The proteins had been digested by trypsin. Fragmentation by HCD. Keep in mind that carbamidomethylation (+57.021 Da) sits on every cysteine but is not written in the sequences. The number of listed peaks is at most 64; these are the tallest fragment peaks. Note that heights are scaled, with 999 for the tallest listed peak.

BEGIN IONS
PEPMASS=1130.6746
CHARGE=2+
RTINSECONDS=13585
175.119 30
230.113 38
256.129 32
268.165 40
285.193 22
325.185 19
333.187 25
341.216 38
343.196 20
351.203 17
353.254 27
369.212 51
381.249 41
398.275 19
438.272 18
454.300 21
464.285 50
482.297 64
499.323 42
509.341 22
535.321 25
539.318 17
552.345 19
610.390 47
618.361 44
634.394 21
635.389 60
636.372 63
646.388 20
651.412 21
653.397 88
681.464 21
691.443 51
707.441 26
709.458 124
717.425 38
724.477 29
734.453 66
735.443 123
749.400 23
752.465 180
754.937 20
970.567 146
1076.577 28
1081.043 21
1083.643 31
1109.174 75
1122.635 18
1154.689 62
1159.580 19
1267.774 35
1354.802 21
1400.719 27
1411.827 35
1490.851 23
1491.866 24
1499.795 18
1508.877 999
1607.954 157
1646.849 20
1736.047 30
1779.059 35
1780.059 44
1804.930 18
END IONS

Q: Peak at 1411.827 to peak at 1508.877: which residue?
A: Delta = 97.050; match: proline (P) (residue mass 97.053).

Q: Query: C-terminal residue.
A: The residue is arginine (R).

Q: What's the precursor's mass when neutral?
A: 2259.335 Da; that is (m/z − 1.00728) times 2.

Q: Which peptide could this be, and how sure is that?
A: {"TPGLLK[+43.0058]VPGSIALPVQTLVSAR": "99%"}

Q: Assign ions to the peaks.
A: y1 = 175.119, QT internal = 230.113, b3 = 256.129, PGL internal = 268.165, LK[+43.0058] internal = 285.193, PVQ internal = 325.185, y3 = 333.187, a4 = 341.216, QTL internal = 343.196, b4-H2O = 351.203, b4 = 369.212, PGLL internal = 381.249, LLK[+43.0058] internal = 398.275, LPVQ internal = 438.272, a5 = 454.300, b5-H2O = 464.285, b5 = 482.297, PVQTL internal = 539.318, y12^2 = 634.394, b6-H2O = 635.389, b6-NH3 = 636.372, y6 = 646.388, b6 = 653.397, b7-H2O = 734.453, b7-NH3 = 735.443, b7 = 752.465, y15^2 = 754.937, y9 = 970.567, y10 = 1083.643, y11 = 1154.689, y12 = 1267.774, y13 = 1354.802, y14 = 1411.827, y15-NH3 = 1491.866, y15 = 1508.877, y16 = 1607.954, y17 = 1779.059, y17 isotope = 1780.059

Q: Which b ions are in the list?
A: b3, b4, b5, b6 and b7.

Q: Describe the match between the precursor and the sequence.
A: Computed m/z 1130.6730, giving +1.4 ppm error.

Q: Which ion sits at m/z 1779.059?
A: That's y17 at m/z 1779.059, in other words the last 17 residues (KVPGSIALPVQTLVSAR), charge 1+.